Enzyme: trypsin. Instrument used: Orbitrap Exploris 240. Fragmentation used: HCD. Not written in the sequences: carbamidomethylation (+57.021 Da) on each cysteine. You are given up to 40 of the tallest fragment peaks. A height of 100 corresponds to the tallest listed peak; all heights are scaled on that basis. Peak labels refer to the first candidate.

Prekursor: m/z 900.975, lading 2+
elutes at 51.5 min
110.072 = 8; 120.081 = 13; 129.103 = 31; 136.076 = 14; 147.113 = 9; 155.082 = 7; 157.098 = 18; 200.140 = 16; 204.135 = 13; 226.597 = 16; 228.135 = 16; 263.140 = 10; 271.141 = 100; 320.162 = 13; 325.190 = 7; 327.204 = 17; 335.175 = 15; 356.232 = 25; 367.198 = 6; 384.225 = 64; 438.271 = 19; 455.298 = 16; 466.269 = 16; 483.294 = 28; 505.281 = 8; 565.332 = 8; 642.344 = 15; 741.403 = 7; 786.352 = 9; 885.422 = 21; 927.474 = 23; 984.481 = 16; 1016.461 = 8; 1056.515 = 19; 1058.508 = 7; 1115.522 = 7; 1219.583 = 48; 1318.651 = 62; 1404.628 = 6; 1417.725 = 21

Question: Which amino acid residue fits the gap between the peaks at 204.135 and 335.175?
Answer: A gap of 131.040 fits methionine (M), residue mass 131.040.

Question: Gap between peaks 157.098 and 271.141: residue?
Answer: The residue mass of asparagine (N) is 114.043, which matches the gap of 114.043.

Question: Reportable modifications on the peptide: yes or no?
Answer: No, none to report.

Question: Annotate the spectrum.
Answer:
147.113  y1
204.135  y2
335.175  y3
505.281  y5
642.344  y6
741.403  y7
927.474  y9
1056.515  y10
1219.583  y11
1318.651  y12
1417.725  y13
157.098  b2
271.141  b3
384.225  b4
483.294  b5
367.198  b4-17
466.269  b5-17
565.332  b6-17
129.103  a2
356.232  a4
455.298  a5
200.140  int(NL-28)
228.135  int(NL)
263.140  int(VY)
327.204  int(VNL)
110.072  H immonium
136.076  Y immonium

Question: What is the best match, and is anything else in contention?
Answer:
* GVNLVVYEGEVHAVMGK	0.99

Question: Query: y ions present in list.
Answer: y1, y2, y3, y5, y6, y7, y9, y10, y11, y12 and y13.

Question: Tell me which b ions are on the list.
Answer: b2, b3, b4 and b5.